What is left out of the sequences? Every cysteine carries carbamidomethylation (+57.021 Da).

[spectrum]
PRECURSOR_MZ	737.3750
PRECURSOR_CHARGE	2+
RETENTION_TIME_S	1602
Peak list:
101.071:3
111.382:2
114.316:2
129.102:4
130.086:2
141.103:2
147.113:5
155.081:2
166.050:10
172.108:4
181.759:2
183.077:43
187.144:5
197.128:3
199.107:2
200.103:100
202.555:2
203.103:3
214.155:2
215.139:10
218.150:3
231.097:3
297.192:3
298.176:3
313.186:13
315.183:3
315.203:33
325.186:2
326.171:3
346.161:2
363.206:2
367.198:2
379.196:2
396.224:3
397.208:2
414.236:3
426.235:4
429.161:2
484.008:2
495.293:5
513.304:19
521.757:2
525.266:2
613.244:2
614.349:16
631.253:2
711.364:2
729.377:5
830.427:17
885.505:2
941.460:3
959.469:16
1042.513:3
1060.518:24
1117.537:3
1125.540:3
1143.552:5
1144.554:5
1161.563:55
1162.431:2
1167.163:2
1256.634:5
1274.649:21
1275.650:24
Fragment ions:
147.113: y1 +K
218.150: y2 +A
315.203: y3 +P
513.304: y5 +PT
614.349: y6 +T
729.377: y7 +D
830.427: y8 +T
959.469: y9 +E
1060.518: y10 +T
1161.563: y11 +T
1274.649: y12 +I
200.103: b2 +AQ
313.186: b3 +I
414.236: b4 +T
129.102: y1-H2O
130.086: y1-NH3
297.192: y3-H2O
298.176: y3-NH3
495.293: y5-H2O
711.364: y7-H2O
941.460: y9-H2O
1042.513: y10-H2O
521.757: y10-H2O++
1143.552: y11-H2O
1256.634: y12-H2O
183.077: b2-NH3
396.224: b4-H2O
397.208: b4-NH3
172.108: a2
187.144: internal IT-CO
197.128: internal IT-H2O
199.107: internal TP
203.103: internal TT
215.139: internal IT
231.097: internal TE
367.198: internal PTPA
101.071: immonium Q
1144.554: y11-H2O isotope
1275.650: y12 isotope
Likeliest peptide: AQITTETDTPTPAK (99%)
Modified residues: none; Chemical formula: C62H104N16O25; Monoisotopic mass: 1472.7359 Da; Precursor error: -0.3 ppm; Cleavages seen: 11 of 13; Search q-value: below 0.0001; Precursor neutral mass: 1472.735 Da; Residues the ladder does not order: A1-Q2, P10-T11

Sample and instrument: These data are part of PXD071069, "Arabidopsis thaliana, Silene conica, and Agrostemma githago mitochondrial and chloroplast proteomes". Sample details: organism: Arabidopsis thaliana; strain: Col-0; material: purified chloroplasts from rosette leaves; time: about 9 weeks after sowing; medium: potting mix, short day (10 h light); extract: PreOmics iST lysis, S-trap tryptic digest. Digest: trypsin. MS/MS on Q Exactive HF, fragmentation by HCD.